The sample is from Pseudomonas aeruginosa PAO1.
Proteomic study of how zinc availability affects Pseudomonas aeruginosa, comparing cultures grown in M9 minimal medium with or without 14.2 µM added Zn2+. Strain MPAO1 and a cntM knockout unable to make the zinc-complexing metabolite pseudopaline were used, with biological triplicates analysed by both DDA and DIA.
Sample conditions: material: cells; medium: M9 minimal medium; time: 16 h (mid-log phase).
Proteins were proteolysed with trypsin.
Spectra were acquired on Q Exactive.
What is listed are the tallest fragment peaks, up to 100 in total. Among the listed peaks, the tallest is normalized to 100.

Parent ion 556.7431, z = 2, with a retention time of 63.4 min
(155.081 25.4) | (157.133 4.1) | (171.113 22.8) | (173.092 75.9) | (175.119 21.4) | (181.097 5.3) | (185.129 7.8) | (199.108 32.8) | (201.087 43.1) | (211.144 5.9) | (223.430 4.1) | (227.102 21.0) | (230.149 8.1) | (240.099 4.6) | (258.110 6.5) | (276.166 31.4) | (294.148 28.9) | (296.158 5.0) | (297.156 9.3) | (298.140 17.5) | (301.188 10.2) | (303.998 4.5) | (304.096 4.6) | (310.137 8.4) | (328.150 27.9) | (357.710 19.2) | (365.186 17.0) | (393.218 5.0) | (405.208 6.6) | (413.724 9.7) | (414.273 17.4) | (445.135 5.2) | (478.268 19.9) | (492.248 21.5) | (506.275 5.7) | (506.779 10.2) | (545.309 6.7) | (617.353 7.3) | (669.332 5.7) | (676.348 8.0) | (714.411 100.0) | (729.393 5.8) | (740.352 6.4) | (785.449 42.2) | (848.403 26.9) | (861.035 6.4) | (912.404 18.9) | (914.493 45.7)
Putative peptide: AEGDMMLAM(ox)K
Assignment confidence: confident, 99%
Other candidates: none
Modifications: oxidation on M9
Molecular formula: C44H77N11O16S3
Error: +0.4 ppm
Backbone bonds with an ion: 6 of 9
Source protein: SCP2 domain-containing protein (PA1830, Q9I2R5)
Measured neutral mass: 1111.472 Da
Order not shown by the fragments: A1-E2, M9-K10
What each peak is:
- a2, 173.092
- b2, 201.087
- y2-CH4SO, 230.149
- b3-H2O, 240.099
- b3, 258.110
- y2, 294.148
- y3-CH4SO, 301.188
- GDM internal, 304.096
- y3, 365.186
- y4-CH4SO, 414.273
- y4, 478.268
- y5-CH4SO, 545.309
- y6, 740.352
- y8-CH4SO, 848.403
- y8, 912.404
Probable second peptide in the scan: TPEAPLVETR (2+), giving y1 175.119, b2 199.108, y2 276.166, b3 328.150, y3 405.208, y6 714.411, y7 785.449, y8 914.493